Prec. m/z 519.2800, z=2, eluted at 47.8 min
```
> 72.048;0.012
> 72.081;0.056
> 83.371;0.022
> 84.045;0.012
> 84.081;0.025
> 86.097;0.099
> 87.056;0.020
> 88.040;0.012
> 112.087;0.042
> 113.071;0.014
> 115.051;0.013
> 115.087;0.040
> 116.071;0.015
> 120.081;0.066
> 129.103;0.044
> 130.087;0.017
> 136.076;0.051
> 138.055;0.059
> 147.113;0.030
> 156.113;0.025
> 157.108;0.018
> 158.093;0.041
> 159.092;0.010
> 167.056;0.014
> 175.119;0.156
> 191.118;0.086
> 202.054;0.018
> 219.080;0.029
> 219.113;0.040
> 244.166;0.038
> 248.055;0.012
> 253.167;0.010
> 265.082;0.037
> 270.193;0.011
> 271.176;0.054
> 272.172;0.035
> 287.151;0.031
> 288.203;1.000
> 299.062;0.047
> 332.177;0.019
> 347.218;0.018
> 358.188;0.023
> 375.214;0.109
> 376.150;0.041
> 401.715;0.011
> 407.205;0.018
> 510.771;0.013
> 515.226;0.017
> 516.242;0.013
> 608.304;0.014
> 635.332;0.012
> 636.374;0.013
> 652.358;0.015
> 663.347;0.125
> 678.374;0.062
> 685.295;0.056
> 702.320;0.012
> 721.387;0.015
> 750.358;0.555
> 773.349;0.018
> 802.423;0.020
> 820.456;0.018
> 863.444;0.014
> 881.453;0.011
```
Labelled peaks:
m/z 175.119: y1+
m/z 288.203: y2+
m/z 663.347: y5+
m/z 332.177: y5++
m/z 219.113: b2+
m/z 375.214: b3+
m/z 635.332: b5+
m/z 750.358: b6+
m/z 863.444: b7+
m/z 157.108: y1-H2O+
m/z 158.093: y1-NH3+
m/z 270.193: y2-H2O+
m/z 271.176: y2-NH3+
m/z 802.423: y6-NH3+
m/z 401.715: y6-NH3++
m/z 358.188: b3-NH3+
m/z 191.118: a2+
m/z 347.218: a3+
m/z 510.771: p-NH3++
m/z 376.150: internal PYD
m/z 86.097: imm. L/I
m/z 88.040: imm. D
m/z 112.087: imm. R-NH3
m/z 120.081: imm. F
m/z 136.076: imm. Y
ID: AFRPYDLR
Confidence: 0.95
Modifications: none | Mass error: +0.0 ppm | Explained intensity: 73% | Bond coverage: 5 of 7 | Protein match: Uncharacterized protein (PBR_1730, D8DW09) | Position in protein: 70-77 | Observed mass: 1036.545 Da

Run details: Species: Segatella baroniae B14. Proteolytic enzyme: trypsin. The spectra come from Q Exactive HF, and fragmentation was by HCD.